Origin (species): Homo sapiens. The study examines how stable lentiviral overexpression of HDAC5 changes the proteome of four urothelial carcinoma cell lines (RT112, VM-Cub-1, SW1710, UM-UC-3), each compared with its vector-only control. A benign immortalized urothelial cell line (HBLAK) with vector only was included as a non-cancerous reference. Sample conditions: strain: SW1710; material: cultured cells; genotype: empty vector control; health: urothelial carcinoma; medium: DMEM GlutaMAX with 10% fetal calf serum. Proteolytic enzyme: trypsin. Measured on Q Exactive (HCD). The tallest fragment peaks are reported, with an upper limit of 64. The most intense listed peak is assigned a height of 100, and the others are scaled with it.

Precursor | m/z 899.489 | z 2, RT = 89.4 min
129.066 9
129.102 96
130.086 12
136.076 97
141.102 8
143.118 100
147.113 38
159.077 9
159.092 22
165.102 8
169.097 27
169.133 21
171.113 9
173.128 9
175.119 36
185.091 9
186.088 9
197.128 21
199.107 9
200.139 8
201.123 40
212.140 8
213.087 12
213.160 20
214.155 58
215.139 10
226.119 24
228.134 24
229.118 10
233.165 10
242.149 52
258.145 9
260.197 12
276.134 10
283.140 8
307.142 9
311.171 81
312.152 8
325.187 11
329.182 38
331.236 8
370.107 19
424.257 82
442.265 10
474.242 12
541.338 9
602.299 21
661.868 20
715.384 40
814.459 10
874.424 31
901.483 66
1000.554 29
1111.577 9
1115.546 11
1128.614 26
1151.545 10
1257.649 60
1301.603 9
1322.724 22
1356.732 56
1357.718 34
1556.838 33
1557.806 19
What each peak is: 175.119: y1 +R, 474.242: y4 +NQG, 602.299: y5 +Q, 715.384: y6 +L, 814.459: y7 +V, 901.483: y8 +S, 1000.554: y9 +V, 1128.614: y10 +Q, 1257.649: y11 +E, 1356.732: y12 +V, 1556.838: y14 +SI, 171.113: b1 +(+57.02)-L, 242.149: b2 +A, 329.182: b3 +S, 442.265: b4 +I, 541.338: b5 +V, 1111.577: y10-NH3, 311.171: b3-H2O, 424.257: b4-H2O, 143.118: a1, 214.155: a2, 159.077: int. AS, 173.128: int. SI-CO, 186.088: int. QG, 200.139: int. QV-CO, 201.123: int. SI, 213.160: int. IV, 228.134: int. QV, 229.118: int. VE
Best candidate: (+57.02)-LASIVEQVSVLQNQGR (0.85)
Modifications: carbamidomethylation on the N-terminus; Explained intensity: 58%; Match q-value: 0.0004; Source protein: Delta-1-pyrroline-5-carboxylate synthase (ALDH18A1, P54886); Residues: 95-110; Order not shown by the fragments: N13-G15